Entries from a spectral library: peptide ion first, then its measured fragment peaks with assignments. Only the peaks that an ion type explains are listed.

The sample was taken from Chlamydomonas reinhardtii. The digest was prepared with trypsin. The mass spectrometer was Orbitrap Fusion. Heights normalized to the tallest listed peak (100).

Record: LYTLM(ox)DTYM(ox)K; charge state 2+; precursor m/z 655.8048
129.102	24	y1-H2O
136.076	69	Imm-Y
249.159	100	a2
277.154	36	b2
378.201	26	b3
599.262	29	y9++
673.284	23	y5
820.318	41	y6
970.457	51	y8-CH4SO
1034.453	78	y8
Estimated confidence: secure, 99%

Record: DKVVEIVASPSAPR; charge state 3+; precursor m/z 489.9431
171.113	8	int. VA
175.119	11	y1
255.145	11	y2-NH3
264.150	54	y5++
307.666	14	y6++
328.186	8	int. VVE
427.751	8	b8++
430.241	24	y4
483.939	8	precursor-H2O+++
484.275	11	precursor-H2O+++ M+1
509.283	8	y5-H2O
510.266	9	y5-NH3
527.293	100	y5
571.307	17	b5
614.326	36	y6
684.392	62	b6
685.363	57	y7
783.461	23	b7
784.429	9	y8
Estimated confidence: secure, 99%

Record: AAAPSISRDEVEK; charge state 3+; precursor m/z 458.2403
115.087	30	a2
129.102	14	y1-H2O
130.086	13	y1-NH3
141.102	9	int. AP-CO
143.081	32	b2
147.113	17	y1
169.097	11	int. AP
185.092	6	int. PS
240.134	4	int. AAP
258.144	13	y2-H2O
276.155	8	y2
387.203	31	y10+++
431.717	7	y7++
531.774	26	y9++
580.301	100	y10++
615.819	46	y11++
651.338	30	y12++
656.336	5	int. PSISRD
862.427	9	y7
1062.542	11	y9
Estimated confidence: secure, 99%

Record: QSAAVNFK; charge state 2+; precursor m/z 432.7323
129.102	29	y1-H2O
130.086	21	y1-NH3
147.113	27	y1
199.071	11	b2-NH3
294.181	26	y2
340.161	16	b4-H2O
341.145	13	b4-NH3
408.224	36	y3
423.726	100	precursor-H2O++
439.230	23	b5-H2O
507.292	29	y4
553.272	16	b6-H2O
578.328	60	y5
649.366	28	y6
736.399	14	y7
Estimated confidence: secure, 99%